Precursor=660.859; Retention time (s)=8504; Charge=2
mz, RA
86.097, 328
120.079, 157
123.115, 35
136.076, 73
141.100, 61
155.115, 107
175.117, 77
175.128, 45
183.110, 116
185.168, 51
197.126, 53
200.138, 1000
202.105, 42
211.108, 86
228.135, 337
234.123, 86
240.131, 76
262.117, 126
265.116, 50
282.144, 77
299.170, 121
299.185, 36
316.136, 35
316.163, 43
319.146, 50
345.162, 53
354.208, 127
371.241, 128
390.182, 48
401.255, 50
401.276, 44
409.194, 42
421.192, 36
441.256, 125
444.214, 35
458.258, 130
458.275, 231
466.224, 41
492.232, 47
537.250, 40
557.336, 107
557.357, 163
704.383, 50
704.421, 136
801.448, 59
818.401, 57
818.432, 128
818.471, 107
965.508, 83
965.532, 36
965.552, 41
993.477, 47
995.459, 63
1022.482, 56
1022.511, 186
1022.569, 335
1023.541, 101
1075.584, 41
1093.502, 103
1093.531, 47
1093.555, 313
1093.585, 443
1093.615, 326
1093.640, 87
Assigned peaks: y1 175.117, y3 371.241, y4 458.275, y5 557.336, y6 704.421, y7 818.471, y8 965.532, y9 1022.569, y10 1093.585, b2 228.135, b3 299.170, y3-NH3 354.208, y4-NH3 441.256, y7-NH3 801.448, y10-H2O 1075.584, b2-NH3 211.108, b3-NH3 282.144, a2 200.138, internal-PV 197.126, internal-FN-CO 234.123, internal-FN 262.117, internal-GFN 319.146, internal-AGFN 390.182, internal-FNF 409.194, imm(L/I) 86.097, imm(F) 120.079
Suggested sequence: NIAGFNFVSPVR (prob. 99%)
Mods: none | Elemental formula: C61H93N17O16 | Matched intensity: 59% | Backbone bonds with an ion: 9 of 11 | Stretches of unproven order: N1-I2, P10-V11

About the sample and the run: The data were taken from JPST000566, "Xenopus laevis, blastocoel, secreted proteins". Biological source: Xenopus laevis. Enzyme used for proteolysis: trypsin.